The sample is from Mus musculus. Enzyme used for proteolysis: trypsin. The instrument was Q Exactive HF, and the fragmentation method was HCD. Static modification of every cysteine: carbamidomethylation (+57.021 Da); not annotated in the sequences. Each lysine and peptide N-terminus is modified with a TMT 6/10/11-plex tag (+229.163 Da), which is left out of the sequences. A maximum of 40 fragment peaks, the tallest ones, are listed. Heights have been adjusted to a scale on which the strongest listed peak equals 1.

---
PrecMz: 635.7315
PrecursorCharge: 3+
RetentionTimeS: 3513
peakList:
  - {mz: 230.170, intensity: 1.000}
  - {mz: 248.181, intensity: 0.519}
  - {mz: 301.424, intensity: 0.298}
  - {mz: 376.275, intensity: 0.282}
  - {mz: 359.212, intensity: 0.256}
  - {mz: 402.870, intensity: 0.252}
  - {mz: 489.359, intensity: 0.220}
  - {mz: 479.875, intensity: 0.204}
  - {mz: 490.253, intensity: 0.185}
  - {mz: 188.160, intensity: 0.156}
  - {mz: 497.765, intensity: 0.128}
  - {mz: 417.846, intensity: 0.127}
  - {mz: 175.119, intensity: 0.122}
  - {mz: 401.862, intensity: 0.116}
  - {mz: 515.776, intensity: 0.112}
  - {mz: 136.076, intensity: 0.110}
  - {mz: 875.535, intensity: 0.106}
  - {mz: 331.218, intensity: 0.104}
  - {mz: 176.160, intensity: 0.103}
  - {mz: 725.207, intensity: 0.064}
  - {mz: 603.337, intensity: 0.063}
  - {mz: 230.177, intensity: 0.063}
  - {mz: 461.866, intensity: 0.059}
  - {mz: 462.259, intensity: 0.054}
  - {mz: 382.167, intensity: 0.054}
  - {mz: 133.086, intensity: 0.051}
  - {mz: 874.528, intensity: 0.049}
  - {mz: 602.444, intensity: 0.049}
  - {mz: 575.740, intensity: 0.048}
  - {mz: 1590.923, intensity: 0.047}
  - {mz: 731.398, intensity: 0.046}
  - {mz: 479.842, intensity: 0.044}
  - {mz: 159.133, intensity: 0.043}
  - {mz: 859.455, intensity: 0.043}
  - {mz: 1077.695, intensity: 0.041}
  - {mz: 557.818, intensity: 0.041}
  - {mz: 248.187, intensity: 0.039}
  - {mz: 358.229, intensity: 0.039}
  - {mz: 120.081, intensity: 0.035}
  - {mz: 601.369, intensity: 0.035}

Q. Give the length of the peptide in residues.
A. Its length is 10 residues.

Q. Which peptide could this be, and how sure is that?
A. EMLQQSKILK, 99%

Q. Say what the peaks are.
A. 230.170: cleaved tag, 331.218: a1, 359.212: b1, 376.275: y1, 462.259: a2, 489.359: y2, 490.253: b2, 602.444: y3, 603.337: b3, 731.398: b4, 859.455: b5

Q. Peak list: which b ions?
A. b1, b2, b3, b4 and b5.

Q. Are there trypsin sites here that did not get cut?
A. Missed cleavage count: 1; located after K7.

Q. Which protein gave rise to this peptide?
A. Heat shock protein HSP 90-alpha (Hsp90aa1, P07901), residues 402 to 411 (not unique: other genes encoding it, 1).